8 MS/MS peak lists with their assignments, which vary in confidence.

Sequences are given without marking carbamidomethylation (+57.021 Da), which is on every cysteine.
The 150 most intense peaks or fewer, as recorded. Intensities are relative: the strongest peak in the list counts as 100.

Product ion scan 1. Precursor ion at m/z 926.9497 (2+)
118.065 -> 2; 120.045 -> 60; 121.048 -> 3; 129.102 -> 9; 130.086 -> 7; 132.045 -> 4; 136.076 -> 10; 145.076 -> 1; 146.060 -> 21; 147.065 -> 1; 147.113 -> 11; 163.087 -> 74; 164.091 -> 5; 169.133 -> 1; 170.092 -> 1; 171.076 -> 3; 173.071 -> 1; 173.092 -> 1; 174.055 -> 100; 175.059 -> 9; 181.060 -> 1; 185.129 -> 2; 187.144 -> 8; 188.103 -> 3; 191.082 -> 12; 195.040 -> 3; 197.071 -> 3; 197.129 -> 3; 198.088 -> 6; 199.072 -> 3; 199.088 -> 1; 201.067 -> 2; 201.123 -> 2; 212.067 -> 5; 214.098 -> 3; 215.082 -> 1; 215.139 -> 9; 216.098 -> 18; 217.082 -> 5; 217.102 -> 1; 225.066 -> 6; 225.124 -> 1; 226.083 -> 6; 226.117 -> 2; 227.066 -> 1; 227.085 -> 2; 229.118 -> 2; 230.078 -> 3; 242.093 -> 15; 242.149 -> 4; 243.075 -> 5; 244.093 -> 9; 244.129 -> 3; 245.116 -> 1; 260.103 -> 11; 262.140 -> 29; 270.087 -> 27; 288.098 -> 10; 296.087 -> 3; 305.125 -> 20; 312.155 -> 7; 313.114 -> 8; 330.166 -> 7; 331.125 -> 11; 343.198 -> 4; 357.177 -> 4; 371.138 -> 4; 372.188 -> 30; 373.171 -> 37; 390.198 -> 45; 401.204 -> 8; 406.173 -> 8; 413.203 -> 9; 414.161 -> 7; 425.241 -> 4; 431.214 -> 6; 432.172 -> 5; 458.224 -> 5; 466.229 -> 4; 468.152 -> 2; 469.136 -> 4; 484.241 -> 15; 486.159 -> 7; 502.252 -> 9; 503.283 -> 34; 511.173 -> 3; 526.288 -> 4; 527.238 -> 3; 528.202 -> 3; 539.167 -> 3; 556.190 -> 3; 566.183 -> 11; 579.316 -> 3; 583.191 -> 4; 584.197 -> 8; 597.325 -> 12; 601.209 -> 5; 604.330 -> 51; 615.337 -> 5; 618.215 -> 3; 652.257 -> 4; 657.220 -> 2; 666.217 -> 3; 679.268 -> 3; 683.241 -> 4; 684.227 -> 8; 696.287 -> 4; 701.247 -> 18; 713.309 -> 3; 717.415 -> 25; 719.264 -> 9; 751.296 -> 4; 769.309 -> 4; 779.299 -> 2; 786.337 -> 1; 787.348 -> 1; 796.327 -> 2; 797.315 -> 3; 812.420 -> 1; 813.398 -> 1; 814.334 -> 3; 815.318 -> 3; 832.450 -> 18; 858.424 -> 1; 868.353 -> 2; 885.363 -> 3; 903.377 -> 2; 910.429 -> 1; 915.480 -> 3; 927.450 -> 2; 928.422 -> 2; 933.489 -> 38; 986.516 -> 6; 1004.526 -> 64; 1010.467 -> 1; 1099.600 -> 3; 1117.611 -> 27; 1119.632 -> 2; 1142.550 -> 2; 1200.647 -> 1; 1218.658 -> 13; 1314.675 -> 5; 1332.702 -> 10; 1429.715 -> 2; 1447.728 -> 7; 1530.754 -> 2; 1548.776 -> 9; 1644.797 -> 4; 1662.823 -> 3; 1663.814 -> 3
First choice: unidentified
Measured neutral mass: 1851.885 Da

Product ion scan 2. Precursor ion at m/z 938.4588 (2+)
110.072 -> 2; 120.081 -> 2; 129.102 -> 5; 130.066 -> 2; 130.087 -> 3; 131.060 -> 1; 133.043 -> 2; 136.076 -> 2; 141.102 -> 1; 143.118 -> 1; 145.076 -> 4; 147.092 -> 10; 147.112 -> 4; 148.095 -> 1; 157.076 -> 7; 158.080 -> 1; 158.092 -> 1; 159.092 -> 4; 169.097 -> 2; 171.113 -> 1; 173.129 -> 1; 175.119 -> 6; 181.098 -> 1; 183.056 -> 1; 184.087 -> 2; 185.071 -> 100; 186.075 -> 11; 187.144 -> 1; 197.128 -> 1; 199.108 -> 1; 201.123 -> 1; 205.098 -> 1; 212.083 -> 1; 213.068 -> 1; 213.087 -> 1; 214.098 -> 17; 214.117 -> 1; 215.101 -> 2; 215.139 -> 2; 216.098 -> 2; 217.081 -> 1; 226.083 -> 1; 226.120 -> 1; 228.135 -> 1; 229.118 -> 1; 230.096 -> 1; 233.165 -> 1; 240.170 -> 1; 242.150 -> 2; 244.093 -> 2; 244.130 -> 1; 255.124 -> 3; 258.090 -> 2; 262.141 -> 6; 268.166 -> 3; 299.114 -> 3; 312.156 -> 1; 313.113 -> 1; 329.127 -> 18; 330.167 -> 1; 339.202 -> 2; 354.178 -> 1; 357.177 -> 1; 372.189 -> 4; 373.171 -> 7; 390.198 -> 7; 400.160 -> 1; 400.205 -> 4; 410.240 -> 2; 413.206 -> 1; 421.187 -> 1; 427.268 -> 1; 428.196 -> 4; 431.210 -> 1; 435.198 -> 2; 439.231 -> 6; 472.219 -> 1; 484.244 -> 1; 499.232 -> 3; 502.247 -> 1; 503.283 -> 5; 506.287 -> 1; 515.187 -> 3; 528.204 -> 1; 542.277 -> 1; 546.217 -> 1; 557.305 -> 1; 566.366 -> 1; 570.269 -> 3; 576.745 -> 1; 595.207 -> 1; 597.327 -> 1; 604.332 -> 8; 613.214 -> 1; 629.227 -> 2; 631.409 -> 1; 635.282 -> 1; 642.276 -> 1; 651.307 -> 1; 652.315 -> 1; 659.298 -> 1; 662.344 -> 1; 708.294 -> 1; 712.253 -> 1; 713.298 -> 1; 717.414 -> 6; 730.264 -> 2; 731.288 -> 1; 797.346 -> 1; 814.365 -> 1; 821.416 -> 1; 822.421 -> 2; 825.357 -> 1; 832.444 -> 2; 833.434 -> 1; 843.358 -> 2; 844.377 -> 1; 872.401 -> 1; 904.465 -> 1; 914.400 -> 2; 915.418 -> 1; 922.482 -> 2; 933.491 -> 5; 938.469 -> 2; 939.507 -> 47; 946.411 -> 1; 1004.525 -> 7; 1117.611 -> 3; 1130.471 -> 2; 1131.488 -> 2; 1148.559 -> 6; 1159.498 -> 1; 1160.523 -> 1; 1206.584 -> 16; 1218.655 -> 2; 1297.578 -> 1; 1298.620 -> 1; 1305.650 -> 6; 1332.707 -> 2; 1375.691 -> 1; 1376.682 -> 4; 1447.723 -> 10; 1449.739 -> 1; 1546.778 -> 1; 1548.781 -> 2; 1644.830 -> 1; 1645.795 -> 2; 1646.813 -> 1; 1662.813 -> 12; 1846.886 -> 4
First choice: no confident match
Measured neutral mass: 1874.903 Da

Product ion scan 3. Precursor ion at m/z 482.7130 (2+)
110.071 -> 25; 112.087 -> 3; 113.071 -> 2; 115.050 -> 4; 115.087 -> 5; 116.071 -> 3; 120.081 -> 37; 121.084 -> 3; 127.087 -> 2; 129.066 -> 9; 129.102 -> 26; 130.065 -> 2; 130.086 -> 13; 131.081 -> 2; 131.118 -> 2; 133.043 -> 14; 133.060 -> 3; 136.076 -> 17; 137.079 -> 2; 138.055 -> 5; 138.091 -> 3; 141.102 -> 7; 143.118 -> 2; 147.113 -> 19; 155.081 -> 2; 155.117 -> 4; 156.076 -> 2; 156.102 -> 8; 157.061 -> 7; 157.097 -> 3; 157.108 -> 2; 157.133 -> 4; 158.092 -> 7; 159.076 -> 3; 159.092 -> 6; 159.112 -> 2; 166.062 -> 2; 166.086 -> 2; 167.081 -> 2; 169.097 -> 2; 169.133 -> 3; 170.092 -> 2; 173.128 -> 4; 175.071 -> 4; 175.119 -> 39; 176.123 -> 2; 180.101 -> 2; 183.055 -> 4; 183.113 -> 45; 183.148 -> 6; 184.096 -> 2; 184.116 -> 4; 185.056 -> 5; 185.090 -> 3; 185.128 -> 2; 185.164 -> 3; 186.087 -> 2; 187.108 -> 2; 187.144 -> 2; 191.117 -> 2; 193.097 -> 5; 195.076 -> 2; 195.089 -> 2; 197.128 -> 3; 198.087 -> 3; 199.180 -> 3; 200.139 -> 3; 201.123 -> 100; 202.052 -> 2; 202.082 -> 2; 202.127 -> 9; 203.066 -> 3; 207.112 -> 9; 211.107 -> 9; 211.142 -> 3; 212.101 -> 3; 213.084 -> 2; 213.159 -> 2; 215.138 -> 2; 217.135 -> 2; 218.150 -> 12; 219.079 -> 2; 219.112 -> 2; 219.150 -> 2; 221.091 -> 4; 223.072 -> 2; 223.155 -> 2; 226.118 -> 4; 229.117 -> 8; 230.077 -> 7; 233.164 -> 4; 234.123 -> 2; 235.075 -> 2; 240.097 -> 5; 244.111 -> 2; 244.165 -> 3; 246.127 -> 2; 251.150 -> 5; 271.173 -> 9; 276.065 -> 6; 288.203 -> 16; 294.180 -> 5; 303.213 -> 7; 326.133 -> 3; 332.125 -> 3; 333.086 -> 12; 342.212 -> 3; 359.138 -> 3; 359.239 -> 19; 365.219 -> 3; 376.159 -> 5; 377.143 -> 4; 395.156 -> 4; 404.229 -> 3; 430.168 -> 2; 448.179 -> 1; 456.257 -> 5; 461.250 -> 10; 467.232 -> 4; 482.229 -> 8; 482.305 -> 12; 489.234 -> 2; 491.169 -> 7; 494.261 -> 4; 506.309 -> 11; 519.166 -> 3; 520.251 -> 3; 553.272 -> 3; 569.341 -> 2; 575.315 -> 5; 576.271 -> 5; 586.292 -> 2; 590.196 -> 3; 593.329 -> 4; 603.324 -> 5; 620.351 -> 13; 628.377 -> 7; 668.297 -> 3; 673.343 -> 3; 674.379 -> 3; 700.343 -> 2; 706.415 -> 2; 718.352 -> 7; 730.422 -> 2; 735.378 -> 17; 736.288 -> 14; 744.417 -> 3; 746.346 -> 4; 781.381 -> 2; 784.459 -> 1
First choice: DICDGWAK (prob. 90%)
Measured neutral mass: 963.411 Da; Order taken from the database: D1-I2
What each peak is: 201.123 a2; 129.102 y1-H2O; 147.113 y1; 133.043 immonium C(cam); 130.086 y1-NH3; 218.150 y2; 333.086 CDG internal; 461.250 y4; 202.127 a2 isotope; 211.107 b2-H2O; 229.117 b2; 159.092 immonium W; 576.271 y5; 200.139 y2-H2O; 519.166 CDGW internal; 404.229 y3

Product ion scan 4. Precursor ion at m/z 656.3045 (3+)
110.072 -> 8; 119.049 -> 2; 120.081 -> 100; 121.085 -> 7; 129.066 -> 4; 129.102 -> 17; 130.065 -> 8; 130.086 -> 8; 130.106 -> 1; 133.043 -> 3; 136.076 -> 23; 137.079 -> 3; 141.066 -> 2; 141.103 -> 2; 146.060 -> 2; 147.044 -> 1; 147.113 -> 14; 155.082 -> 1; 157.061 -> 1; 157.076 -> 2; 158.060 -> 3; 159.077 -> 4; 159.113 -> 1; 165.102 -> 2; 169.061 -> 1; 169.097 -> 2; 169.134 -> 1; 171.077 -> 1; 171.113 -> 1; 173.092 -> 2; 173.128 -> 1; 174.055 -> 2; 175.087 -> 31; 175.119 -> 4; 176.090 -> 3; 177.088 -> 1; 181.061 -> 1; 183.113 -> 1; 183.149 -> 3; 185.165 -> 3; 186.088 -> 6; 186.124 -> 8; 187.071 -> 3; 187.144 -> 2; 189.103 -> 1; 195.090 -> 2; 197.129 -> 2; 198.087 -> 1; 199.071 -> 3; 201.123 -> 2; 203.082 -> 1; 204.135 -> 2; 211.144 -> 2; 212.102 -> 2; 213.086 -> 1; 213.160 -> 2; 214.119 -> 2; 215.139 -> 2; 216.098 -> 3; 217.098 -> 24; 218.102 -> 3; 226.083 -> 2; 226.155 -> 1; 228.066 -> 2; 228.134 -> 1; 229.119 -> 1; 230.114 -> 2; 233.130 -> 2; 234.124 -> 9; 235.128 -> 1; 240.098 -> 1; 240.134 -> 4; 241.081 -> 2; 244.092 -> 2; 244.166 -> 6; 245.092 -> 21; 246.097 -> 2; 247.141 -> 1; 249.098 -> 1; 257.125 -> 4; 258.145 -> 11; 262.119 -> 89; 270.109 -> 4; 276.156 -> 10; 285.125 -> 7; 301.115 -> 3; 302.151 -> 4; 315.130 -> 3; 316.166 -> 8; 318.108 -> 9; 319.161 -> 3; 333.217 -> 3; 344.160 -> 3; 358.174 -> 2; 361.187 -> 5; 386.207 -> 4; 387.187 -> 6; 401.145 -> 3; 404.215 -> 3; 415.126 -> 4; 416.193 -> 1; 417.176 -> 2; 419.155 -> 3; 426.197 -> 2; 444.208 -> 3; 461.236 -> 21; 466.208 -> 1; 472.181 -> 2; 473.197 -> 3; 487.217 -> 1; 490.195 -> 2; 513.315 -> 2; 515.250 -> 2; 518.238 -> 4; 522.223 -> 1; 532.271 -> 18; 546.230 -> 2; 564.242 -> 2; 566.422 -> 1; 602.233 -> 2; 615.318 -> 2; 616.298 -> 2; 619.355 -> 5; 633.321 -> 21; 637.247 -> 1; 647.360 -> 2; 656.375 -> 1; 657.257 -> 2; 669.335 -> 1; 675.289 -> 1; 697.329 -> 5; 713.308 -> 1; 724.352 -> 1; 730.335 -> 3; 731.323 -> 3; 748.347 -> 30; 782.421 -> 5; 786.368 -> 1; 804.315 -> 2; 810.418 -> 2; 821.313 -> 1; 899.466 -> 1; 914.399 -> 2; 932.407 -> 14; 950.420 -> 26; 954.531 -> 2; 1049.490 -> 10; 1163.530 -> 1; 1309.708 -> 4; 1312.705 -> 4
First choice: unidentified
Measured neutral mass: 1965.892 Da

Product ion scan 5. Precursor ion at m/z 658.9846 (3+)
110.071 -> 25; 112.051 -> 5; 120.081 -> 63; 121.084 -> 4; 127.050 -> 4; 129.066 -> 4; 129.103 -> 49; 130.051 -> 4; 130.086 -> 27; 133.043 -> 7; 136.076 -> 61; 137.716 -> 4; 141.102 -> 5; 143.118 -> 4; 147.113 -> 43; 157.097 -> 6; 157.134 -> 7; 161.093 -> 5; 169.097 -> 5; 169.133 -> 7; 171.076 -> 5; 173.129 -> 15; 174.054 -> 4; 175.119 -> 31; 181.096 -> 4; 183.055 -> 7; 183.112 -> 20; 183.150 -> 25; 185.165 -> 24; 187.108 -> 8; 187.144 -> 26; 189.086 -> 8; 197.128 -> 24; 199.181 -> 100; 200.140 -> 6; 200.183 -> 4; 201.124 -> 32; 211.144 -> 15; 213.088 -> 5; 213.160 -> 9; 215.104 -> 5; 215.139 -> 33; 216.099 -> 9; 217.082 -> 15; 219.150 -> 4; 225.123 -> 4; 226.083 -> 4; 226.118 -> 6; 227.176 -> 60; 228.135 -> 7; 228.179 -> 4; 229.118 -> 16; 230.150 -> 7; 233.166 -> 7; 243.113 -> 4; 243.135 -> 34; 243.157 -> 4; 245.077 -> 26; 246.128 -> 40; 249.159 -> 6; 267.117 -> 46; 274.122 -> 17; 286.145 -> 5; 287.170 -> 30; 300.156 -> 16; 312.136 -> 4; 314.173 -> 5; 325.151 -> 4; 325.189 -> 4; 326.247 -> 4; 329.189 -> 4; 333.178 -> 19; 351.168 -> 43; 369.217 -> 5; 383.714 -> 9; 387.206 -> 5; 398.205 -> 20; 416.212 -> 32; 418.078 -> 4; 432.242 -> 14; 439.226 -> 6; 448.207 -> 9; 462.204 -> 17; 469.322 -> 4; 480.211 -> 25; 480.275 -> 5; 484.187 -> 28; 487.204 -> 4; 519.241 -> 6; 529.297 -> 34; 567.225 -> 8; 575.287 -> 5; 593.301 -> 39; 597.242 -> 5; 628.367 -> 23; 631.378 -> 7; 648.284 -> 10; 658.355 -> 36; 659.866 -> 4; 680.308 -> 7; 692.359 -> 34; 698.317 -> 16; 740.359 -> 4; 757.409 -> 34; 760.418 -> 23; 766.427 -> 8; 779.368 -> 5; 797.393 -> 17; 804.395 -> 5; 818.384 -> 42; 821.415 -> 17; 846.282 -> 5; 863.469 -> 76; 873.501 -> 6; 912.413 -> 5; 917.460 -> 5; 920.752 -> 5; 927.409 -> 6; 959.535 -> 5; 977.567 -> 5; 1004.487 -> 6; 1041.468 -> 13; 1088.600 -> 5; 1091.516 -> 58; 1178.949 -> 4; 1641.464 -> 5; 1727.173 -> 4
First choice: unidentified
Measured neutral mass: 1973.932 Da

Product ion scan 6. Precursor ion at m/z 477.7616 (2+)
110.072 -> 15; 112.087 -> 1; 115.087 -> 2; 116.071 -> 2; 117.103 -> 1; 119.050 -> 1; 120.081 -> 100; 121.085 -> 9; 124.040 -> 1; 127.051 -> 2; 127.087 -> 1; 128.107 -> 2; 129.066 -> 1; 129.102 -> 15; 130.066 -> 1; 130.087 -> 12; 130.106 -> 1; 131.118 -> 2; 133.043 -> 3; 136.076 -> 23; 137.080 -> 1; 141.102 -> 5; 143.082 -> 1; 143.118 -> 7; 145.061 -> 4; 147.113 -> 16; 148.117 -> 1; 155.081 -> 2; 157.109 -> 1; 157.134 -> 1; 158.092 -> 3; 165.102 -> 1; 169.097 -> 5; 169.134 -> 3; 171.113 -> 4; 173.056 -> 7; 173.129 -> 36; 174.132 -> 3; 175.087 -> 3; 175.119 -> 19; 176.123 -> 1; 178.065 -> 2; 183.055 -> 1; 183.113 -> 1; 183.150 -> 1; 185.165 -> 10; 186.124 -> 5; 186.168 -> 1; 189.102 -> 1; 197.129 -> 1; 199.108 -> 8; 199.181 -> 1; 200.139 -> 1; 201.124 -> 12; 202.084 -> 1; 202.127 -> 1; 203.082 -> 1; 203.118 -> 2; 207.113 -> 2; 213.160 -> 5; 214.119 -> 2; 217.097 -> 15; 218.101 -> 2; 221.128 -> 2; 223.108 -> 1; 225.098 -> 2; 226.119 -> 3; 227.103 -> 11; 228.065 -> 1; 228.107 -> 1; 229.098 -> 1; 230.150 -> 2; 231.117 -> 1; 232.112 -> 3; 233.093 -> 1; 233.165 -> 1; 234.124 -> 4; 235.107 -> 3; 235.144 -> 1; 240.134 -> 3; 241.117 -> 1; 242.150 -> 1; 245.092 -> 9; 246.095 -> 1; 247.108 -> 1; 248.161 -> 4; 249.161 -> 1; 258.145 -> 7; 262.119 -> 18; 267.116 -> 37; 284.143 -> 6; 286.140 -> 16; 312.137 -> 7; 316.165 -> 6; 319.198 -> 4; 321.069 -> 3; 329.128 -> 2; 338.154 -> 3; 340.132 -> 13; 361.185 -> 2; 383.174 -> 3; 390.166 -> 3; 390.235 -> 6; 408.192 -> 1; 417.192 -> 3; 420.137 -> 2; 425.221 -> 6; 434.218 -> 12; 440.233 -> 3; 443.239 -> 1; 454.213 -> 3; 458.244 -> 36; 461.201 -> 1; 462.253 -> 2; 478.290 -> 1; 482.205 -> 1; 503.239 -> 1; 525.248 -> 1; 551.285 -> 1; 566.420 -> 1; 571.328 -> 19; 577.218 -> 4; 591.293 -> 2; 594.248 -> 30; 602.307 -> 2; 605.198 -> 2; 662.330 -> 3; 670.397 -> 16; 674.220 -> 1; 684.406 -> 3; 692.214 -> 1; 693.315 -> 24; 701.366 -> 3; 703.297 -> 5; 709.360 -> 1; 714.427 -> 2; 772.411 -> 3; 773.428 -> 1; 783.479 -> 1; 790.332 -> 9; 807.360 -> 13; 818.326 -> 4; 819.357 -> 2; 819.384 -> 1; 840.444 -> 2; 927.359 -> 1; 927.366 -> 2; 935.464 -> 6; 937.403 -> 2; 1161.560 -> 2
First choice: no peptide assigned
Measured neutral mass: 953.509 Da

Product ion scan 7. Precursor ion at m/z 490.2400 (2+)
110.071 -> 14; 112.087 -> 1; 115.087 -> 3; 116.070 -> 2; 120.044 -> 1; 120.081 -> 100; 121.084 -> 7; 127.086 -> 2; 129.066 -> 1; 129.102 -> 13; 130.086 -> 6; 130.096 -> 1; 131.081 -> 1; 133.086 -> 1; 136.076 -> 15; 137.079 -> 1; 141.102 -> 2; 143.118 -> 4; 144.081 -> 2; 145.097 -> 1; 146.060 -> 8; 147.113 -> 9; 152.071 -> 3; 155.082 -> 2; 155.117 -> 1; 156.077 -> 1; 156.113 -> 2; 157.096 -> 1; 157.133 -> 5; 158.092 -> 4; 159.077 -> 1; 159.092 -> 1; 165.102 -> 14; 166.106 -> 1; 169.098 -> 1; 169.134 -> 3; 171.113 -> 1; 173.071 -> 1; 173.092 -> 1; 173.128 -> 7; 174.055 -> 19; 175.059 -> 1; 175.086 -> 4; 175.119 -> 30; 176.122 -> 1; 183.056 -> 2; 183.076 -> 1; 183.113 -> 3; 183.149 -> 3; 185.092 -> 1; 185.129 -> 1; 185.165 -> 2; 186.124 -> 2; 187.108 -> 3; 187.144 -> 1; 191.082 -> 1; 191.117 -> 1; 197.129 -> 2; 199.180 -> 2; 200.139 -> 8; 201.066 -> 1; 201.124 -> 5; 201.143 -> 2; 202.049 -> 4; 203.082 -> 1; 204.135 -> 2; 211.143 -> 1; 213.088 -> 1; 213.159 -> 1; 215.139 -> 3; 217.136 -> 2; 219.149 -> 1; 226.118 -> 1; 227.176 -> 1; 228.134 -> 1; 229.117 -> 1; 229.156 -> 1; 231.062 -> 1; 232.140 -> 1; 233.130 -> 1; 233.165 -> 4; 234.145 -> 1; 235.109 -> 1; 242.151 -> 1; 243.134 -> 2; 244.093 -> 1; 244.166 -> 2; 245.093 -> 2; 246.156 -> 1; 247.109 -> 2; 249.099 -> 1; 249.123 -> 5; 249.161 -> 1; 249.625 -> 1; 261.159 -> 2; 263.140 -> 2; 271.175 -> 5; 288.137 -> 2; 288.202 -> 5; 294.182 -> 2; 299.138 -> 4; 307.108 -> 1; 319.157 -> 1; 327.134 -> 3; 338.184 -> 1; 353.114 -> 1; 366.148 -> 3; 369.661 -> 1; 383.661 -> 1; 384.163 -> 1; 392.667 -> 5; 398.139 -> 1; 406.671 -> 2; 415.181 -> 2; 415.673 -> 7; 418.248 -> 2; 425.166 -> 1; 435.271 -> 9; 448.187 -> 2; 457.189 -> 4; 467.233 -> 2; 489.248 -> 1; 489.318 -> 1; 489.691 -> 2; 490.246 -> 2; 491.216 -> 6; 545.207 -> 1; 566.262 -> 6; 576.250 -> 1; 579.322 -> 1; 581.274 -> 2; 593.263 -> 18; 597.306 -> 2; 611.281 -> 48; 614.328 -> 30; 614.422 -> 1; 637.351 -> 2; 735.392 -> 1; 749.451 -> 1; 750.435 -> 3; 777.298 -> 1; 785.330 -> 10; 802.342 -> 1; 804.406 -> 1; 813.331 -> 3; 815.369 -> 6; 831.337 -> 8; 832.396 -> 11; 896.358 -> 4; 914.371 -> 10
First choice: unidentified
Measured neutral mass: 978.465 Da

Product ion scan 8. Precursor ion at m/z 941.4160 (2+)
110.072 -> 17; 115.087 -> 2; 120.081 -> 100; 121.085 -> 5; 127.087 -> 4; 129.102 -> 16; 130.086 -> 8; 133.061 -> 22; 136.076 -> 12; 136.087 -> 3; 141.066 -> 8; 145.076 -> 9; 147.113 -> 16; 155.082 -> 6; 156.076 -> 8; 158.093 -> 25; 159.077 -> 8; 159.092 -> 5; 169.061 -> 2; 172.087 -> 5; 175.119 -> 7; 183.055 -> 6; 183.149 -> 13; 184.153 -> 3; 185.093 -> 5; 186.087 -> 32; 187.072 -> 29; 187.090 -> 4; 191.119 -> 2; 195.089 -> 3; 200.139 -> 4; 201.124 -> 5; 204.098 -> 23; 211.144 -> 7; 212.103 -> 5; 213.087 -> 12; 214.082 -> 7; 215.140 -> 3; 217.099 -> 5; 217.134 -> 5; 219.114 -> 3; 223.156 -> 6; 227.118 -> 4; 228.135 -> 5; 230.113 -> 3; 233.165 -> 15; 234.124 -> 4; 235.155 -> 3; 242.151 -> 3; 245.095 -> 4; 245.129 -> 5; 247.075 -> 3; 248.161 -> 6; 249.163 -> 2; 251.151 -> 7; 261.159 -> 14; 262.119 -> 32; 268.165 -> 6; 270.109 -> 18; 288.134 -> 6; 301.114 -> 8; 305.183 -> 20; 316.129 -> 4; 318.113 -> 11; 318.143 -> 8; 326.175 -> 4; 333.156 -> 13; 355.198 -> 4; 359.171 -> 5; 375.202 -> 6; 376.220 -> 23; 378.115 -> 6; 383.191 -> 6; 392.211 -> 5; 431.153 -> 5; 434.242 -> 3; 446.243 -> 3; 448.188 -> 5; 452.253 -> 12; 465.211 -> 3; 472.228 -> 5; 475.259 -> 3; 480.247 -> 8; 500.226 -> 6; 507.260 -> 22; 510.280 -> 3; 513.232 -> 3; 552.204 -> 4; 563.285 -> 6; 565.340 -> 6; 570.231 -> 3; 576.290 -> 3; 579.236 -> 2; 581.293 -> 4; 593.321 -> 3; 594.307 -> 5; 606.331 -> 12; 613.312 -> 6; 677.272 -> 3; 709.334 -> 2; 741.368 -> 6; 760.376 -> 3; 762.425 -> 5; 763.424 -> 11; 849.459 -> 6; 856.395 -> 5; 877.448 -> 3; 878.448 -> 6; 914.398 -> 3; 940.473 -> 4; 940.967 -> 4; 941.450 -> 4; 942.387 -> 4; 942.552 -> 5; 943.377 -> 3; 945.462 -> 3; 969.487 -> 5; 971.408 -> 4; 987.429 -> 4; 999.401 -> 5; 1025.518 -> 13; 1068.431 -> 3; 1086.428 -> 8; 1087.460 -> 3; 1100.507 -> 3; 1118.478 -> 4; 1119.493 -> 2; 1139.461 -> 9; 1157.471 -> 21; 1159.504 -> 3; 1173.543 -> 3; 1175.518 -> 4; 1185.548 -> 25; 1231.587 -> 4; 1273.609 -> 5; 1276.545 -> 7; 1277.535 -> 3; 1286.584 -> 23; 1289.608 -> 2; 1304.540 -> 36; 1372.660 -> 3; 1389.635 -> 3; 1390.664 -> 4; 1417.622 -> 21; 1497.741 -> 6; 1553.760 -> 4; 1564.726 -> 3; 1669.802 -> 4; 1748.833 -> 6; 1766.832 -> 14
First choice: unassigned
Measured neutral mass: 1880.817 Da

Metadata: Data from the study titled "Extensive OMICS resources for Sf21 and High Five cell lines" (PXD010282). The study's record names Spodoptera frugiperda and Trichoplusia ni. Peptides were produced with trypsin as the protease. Multiply charged fragments may be listed at their singly charged m/z, since the data were charge-deconvoluted.